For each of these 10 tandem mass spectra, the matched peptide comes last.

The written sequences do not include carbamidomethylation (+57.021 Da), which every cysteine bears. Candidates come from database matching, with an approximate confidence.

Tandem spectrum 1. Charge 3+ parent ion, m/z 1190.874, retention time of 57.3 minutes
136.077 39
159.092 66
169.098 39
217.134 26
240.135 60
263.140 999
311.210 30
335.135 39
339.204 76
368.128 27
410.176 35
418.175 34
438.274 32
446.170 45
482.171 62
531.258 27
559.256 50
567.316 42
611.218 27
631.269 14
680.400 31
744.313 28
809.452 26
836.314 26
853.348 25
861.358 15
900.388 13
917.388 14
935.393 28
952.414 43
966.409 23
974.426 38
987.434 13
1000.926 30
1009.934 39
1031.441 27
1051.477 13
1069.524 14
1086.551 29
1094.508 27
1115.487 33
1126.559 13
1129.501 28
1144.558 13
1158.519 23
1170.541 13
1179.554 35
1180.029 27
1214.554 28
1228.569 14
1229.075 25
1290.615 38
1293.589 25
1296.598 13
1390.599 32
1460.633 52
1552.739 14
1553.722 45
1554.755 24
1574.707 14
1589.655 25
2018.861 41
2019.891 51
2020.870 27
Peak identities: 136.08 = immonium Y, 159.09 = immonium W, 169.10 = int AP, 240.14 = int APA, 263.14 = y2+, 335.14 = int NYG, 339.20 = int PAAV, 368.13 = int YGM[Oxidation], 410.18 = y3+, 418.18 = a4+, 438.27 = int PAAVV, 446.17 = b4+, 482.17 = int NYGM[Oxidation], 531.26 = a5+, 559.26 = b5+, 567.32 = int PAAVVE, 744.31 = y6+, 974.43 = b17++, 1000.93 = b18-H2O++, 1009.93 = b18++, 1051.48 = y9-CH4SO+, 1115.49 = y9+, 1129.50 = b21++, 1158.52 = b11+, 1170.54 = b22-NH3++, 1214.55 = y10+, 1228.57 = b23++, 1229.08 = b23++ isotope, 1290.62 = y23-NH3++, 1296.60 = y11-NH3+, 1552.74 = y14+, 1589.66 = b14+, 2018.86 = b18+
Peptide: GSDWLGDQDAIHYMTEQAPAAVVELENYGM[Oxidation]PF (prob. 90%)
Monoisotopic mass: 3569.5755 Da
Source protein: Succinate dehydrogenase [ubiquinone] flavoprotein subunit, mitochondrial (SDHA, P31040)
Organism: Homo sapiens
Precursor neutral mass: 3569.600 Da
Order not shown by the fragments: G1-W4, G6-I11, H12-M14, T15-Q17, P19-A21, E24-E26, N27-G29, P31-F32

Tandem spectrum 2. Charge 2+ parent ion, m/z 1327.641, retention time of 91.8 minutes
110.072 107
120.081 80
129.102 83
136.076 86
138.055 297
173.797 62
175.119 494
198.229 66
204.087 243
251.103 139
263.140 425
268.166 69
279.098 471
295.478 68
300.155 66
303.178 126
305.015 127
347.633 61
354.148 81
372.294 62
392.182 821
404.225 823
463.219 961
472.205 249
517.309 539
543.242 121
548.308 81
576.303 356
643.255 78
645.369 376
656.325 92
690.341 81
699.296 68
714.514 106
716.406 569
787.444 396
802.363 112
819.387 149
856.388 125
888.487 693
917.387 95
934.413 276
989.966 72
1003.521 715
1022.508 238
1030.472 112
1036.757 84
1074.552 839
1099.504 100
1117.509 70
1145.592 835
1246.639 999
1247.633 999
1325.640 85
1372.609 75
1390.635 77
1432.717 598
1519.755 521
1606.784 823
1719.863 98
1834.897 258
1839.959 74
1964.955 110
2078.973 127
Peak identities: 136.08 = immonium Y, 175.12 = y1+, 251.10 = a2+, 279.10 = b2+, 303.18 = y2+, 392.18 = b3+, 404.23 = y3+, 463.22 = b4+, 472.21 = int LNED, 517.31 = y4+, 548.31 = a5+, 576.30 = b5+, 645.37 = y5+, 690.34 = b6+, 716.41 = y6+, 787.44 = y7+, 802.36 = b7-NH3+, 819.39 = b7+, 888.49 = y8+, 917.39 = b8-NH3+, 934.41 = b8+, 1003.52 = y9+, 1030.47 = b9-NH3+, 1074.55 = y10+, 1117.51 = b10-NH3+, 1145.59 = y11+, 1246.64 = y12+, 1247.63 = y12+ isotope, 1432.72 = y13+, 1519.76 = y14+, 1606.78 = y15+, 1719.86 = y16+, 1834.90 = y17+
Peptide: DYIALNEDLSSWTAADTAAQITQR via the M+1 peak (prob. 90%)
Monoisotopic mass: 2652.2667 Da
Precursor neutral mass: 2653.267 Da (M+1 peak)
Order not shown by the fragments: D1-Y2

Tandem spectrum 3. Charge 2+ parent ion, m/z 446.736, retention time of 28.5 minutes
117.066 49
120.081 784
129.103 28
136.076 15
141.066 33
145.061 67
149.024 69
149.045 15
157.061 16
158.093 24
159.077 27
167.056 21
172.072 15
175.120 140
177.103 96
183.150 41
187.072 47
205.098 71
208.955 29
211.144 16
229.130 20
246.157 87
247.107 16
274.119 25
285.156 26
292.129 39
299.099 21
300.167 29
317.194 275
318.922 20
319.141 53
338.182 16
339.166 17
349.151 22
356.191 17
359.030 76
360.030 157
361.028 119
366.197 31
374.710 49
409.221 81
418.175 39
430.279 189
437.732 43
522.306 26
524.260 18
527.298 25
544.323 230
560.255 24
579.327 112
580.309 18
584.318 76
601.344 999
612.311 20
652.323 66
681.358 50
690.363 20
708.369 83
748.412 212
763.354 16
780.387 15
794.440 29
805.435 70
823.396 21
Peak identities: 117.07 = a2+, 120.08 = immonium F, 145.06 = b2+, 158.09 = y1-NH3+, 172.07 = int GN, 175.12 = y1+, 177.10 = int GF-CO, 205.10 = int GF, 229.13 = y2-NH3+, 246.16 = y2+, 274.12 = b3-H2O+, 285.16 = int GNL, 292.13 = b3+, 300.17 = y3-NH3+, 317.19 = y3+, 319.14 = int FGN, 349.15 = b4+, 356.19 = int GNLA, 366.20 = y7-NH3++, 374.71 = y7++, 430.28 = y4+, 437.73 = precursor-H2O++, 527.30 = y5-NH3+, 544.32 = y5+, 584.32 = y6-NH3+, 601.34 = y6+, 748.41 = y7+, 805.44 = y8+
Peptide: SGFGNLAAR (prob. 99%)
Monoisotopic mass: 891.4563 Da
Source protein: Dehydrogenase/reductase SDR family member 9 (DHRS9, Q9BPW9)
Organism: Homo sapiens
Precursor neutral mass: 891.457 Da
Order not shown by the fragments: none

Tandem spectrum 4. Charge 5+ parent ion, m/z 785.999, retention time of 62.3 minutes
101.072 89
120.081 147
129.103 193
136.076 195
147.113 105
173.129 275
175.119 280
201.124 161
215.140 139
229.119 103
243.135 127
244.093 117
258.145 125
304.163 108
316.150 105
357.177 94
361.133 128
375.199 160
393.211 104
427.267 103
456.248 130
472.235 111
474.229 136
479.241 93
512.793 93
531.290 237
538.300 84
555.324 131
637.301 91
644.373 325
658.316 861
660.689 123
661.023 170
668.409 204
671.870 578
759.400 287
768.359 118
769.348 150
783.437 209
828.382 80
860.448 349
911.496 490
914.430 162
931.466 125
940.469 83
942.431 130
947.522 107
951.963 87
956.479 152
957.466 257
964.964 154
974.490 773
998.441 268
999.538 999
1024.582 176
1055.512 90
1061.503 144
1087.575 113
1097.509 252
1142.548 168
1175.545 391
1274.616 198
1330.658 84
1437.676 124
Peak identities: 101.07 = a2+, 120.08 = immonium F, 136.08 = immonium Y, 175.12 = y1+, 258.15 = int SLG, 304.16 = y2+, 375.20 = y3+, 658.32 = y6+, 768.36 = y7-H2O+, 769.35 = y7-NH3+, 914.43 = y8+, 964.96 = y17++, 999.54 = b17++, 1061.50 = y9+, 1175.55 = y10+, 1274.62 = y11+, 1437.68 = y12+
Peptide: AGPVLSIRVCRDM[Oxidation]ITRRSLGYAYVNFQQPADAER (prob. 90%)
Monoisotopic mass: 3924.9839 Da
Source protein: Polyadenylate-binding protein 4 (PABPC4, Q13310)
Organism: Homo sapiens
Precursor neutral mass: 3924.959 Da
Order not shown by the fragments: A1-R17, S18-A22, P29-D31

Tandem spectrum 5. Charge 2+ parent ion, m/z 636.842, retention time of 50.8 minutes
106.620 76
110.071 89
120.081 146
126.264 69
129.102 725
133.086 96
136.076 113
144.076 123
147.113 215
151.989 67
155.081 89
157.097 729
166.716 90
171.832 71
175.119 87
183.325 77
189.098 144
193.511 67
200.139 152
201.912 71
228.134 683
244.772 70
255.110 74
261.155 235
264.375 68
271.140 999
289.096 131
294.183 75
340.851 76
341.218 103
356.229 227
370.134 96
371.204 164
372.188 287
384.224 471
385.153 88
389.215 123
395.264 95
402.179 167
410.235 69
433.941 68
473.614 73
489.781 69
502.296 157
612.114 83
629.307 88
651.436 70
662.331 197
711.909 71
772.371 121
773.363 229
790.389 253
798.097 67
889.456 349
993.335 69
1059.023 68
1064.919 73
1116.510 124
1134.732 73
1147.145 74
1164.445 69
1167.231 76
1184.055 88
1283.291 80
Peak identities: 129.10 = a1+, 147.11 = y1+, 157.10 = b1+, 200.14 = int NL-CO, 228.13 = int NL, 261.16 = y2+, 271.14 = b2+, 289.10 = int QC, 341.22 = int LVQ, 356.23 = a3+, 371.20 = y3-H2O+, 372.19 = y3-NH3+, 384.22 = b3+, 389.22 = y3+, 402.18 = int QCI, 502.30 = y4+, 662.33 = y5+, 773.36 = y6-NH3+, 790.39 = y6+, 889.46 = y7+
Peptide: [Carbamyl]-LNLVQCIQNK (prob. 99%)
Monoisotopic mass: 1271.6656 Da
Source protein: Annexin A2 (ANXA2, P07355)
Organism: Homo sapiens
Precursor neutral mass: 1271.669 Da
Order not shown by the fragments: none

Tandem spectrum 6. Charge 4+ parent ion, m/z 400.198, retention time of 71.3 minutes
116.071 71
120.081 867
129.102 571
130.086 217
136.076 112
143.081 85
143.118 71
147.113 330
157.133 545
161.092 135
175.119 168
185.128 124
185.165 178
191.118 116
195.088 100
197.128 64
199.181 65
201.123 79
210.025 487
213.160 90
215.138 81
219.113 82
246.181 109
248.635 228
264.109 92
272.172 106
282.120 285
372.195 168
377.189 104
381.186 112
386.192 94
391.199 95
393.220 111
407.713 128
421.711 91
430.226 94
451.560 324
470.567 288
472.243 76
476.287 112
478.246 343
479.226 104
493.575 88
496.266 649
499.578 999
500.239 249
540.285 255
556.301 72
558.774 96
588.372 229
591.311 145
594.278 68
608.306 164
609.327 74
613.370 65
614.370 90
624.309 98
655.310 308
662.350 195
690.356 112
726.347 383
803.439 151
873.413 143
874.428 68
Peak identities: 120.08 = immonium F, 129.10 = y1-H2O+, 130.09 = y1-NH3+, 147.11 = y1+, 161.09 = a2+, 246.18 = y2+, 264.11 = int SGH-H2O, 282.12 = int SGH, 381.19 = int SGHV, 391.20 = int DKF, 393.22 = y3+, 451.56 = y11+++, 470.57 = y12+++, 476.29 = y4-CH4SO+, 499.58 = y13+++, 540.29 = y4+, 558.77 = y9++, 591.31 = y5-CH4SO+, 594.28 = b11-H2O++, 608.31 = y10++, 655.31 = y5+, 662.35 = y6-CH4SO+, 726.35 = y6+, 873.41 = y7+
Peptide: TSGHVDKFADFM[Oxidation]VK (prob. 99%)
Monoisotopic mass: 1596.7606 Da
Source protein: Glycine--tRNA ligase (GARS1, P41250)
Organism: Homo sapiens
Precursor neutral mass: 1596.763 Da
Order not shown by the fragments: D6-K7

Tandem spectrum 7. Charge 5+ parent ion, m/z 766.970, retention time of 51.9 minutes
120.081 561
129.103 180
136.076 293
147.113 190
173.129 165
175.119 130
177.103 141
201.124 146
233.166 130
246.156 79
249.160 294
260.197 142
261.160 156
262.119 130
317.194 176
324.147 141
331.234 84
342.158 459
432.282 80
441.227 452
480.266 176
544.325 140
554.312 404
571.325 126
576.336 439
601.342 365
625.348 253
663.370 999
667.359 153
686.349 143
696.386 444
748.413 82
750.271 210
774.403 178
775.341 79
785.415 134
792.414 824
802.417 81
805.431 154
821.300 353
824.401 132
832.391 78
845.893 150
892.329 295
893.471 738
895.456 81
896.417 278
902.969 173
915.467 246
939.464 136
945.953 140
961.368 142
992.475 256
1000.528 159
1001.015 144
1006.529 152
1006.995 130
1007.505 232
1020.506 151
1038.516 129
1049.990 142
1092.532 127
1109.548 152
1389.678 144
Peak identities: 120.08 = immonium F, 129.10 = y1-H2O+, 147.11 = y1+, 260.20 = y2+, 262.12 = int GFG, 331.23 = y3+, 342.16 = int GFH, 432.28 = y4+, 441.23 = int GFHV, 576.34 = y6+, 663.37 = y7+, 774.40 = y8-H2O+, 792.41 = y8+, 893.47 = y9+, 902.97 = y17++
Peptide: [Carbamyl]-TGCDSGFGNLAARTFDKKGFHVIAACLTESGSTALK (prob. 90%)
Monoisotopic mass: 3829.8516 Da
Source protein: Dehydrogenase/reductase SDR family member 9 (DHRS9, Q9BPW9)
Organism: Homo sapiens
Precursor neutral mass: 3829.814 Da
Order not shown by the fragments: T1-G19, F20-L27, G31-S32

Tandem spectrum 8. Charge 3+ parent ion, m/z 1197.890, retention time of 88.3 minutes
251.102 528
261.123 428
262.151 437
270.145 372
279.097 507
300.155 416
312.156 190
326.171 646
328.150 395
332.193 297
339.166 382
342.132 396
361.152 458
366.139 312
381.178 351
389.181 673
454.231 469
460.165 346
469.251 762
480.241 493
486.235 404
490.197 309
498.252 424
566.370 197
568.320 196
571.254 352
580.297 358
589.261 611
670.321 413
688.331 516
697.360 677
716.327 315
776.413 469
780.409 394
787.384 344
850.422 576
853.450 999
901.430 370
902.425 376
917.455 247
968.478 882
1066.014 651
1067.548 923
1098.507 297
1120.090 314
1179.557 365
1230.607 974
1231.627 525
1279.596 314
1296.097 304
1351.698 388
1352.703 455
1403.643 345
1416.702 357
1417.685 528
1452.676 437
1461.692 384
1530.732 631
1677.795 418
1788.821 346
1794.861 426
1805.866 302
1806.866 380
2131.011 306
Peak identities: 312.16 = b3-H2O+, 326.17 = int PEV, 332.19 = y3+, 342.13 = int EDP, 361.15 = int VTC, 454.23 = int PEVQ, 469.25 = y4+, 490.20 = b4+, 568.32 = y5+, 571.25 = b5-H2O+, 589.26 = b5+, 670.32 = b6-H2O+, 688.33 = b6+, 697.36 = y6+, 853.45 = y8+, 902.43 = b8+, 968.48 = y9+, 1066.01 = y18++, 1067.55 = y10+, 1230.61 = y11+, 1296.10 = y22++, 1416.70 = y12+, 1452.68 = y25++, 1530.73 = y13+, 1677.80 = y14+, 1788.82 = y15-NH3+, 1805.87 = y15+, 1806.87 = y15+ isotope, 2131.01 = y18+
Peptide: EVTCVVVDVSQ[Deamidated]EDPEVQFNWYVDGVEVHNAK (prob. 98%)
Monoisotopic mass: 3590.6511 Da
Source protein: Immunoglobulin heavy constant gamma 4 (IGHG4, P01861)
Organism: Homo sapiens
Precursor neutral mass: 3590.648 Da
Order not shown by the fragments: E1-C4, V7-D8, S10-D13, P14-V16, G24-V25, N29-K31

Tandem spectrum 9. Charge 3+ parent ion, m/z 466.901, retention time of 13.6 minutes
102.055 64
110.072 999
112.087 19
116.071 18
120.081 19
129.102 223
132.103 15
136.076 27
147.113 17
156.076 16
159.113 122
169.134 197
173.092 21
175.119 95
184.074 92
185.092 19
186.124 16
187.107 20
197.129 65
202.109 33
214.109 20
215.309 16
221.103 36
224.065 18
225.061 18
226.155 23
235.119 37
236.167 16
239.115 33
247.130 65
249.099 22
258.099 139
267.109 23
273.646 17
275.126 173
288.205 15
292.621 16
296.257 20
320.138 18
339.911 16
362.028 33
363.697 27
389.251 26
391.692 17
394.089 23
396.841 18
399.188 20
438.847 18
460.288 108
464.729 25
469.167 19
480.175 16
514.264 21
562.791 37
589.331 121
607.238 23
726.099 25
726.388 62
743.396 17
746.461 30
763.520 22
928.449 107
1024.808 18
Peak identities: 102.06 = immonium E, 110.07 = immonium H, 112.09 = immonium R-NH3, 159.11 = int VS-CO, 169.13 = int PV-CO, 173.09 = int AT, 175.12 = y1+, 186.12 = y3-H2O++, 187.11 = int VS, 197.13 = int PV, 235.12 = int HP, 239.12 = int HE-CO, 247.13 = a2+, 249.10 = int HE-H2O, 267.11 = int HE, 275.13 = b2+, 288.21 = y2+, 363.70 = y6++, 389.25 = y3+, 399.19 = int PVSD, 460.29 = y4+, 464.73 = y8++, 469.17 = int SDHE, 514.26 = y9++, 562.79 = y10++, 589.33 = y5+, 726.39 = y6+, 928.45 = y8+
Peptide: HHPVSDHEATLR (prob. 99%)
Monoisotopic mass: 1397.6800 Da
Precursor neutral mass: 1397.681 Da
Order not shown by the fragments: S5-D6

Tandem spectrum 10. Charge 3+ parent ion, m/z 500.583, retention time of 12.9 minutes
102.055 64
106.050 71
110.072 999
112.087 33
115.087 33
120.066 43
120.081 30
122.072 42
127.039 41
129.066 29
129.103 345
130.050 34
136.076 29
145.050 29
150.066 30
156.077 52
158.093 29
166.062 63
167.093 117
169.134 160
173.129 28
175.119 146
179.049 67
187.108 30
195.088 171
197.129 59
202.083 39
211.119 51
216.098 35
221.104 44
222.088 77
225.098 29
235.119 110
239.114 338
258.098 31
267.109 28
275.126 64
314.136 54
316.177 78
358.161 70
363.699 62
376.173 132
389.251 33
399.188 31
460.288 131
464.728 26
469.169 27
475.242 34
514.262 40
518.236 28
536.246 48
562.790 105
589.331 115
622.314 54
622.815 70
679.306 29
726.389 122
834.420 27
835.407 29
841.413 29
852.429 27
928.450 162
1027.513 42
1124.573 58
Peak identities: 102.06 = immonium E, 110.07 = immonium H, 112.09 = immonium R-NH3, 158.09 = y1-NH3+, 169.13 = int PV-CO, 175.12 = y1+, 187.11 = int VS, 197.13 = int PV, 211.12 = a2+, 221.10 = b2-H2O+, 235.12 = int HP, 239.11 = b2+, 267.11 = int HE, 275.13 = int HH, 358.16 = b3-H2O+, 363.70 = y6++, 376.17 = b3+, 389.25 = y3+, 399.19 = int PVSD, 460.29 = y4+, 464.73 = y8++, 469.17 = int SDHE, 514.26 = y9++, 536.25 = int PVSDH, 562.79 = y10++, 589.33 = y5+, 622.31 = y11-H2O++, 622.82 = y11-H2O++ isotope, 726.39 = y6+, 841.41 = y7+, 928.45 = y8+, 1027.51 = y9+, 1124.57 = y10+
Peptide: THHPVSDHEATLR (prob. 99%)
Monoisotopic mass: 1498.7277 Da
Precursor neutral mass: 1498.727 Da
Order not shown by the fragments: T1-H2, T11-L12

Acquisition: Derived from Homo sapiens. Frag. method: HCD.